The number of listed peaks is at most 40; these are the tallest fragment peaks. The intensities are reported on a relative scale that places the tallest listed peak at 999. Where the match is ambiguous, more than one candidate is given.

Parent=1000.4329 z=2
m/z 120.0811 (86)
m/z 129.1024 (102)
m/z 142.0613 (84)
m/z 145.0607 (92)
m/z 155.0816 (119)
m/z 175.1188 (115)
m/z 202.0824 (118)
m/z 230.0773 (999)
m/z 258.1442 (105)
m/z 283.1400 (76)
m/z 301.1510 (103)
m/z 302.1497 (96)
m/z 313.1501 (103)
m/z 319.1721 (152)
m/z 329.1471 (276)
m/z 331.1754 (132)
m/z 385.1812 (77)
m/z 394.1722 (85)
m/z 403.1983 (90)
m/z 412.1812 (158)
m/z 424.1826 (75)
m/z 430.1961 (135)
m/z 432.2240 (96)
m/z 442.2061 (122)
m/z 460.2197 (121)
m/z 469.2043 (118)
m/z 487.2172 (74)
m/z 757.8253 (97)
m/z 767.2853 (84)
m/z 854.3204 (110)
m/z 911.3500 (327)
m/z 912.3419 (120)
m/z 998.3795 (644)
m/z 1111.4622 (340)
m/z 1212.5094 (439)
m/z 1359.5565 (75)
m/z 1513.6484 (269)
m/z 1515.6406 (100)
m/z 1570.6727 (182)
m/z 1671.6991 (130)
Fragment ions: y_1 +R at 175.12 | y_3 +GS at 319.17 | y_6 +C[Carbamidomethyl]C[Carbamidomethyl]Q at 767.29 | y_7 +S at 854.32 | y_8 +G at 911.35 | y_9 +S at 998.38 | y_10 +L at 1111.46 | y_11 +T at 1212.51 | y_12 +F at 1359.56 | y_14 +PG at 1513.65 | y_15 +G at 1570.67 | y_16 +T at 1671.70 | b_2 +[Carbamidomethyl]-DG at 230.08 | b_3 +V at 329.15 | b_4 +T at 430.20 | b_5 +G at 487.22 | y_3-NH3 at 302.15 | b_4-H2O at 412.18 | b_5-H2O at 469.20 | a_1 at 145.06 | a_2 at 202.08 | a_3 at 301.15 | int. GP at 155.08 | int. GVT at 258.14 | int. TGPG at 313.15 | int. PGFT at 403.20 | F immonium at 120.08
Rank 1: [Carbamidomethyl]-DGVTGPGFTLSGSC[Carbamidomethyl]C[Carbamidomethyl]QGSR
Match probability: 70%

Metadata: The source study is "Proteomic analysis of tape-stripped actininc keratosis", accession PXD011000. The specimen is from Homo sapiens. Experimental condition: material: skin stratum corneum (tape strip); clinical group: actinic keratosis lesion. The proteins had been digested by trypsin. Instrument: Q Exactive, HCD.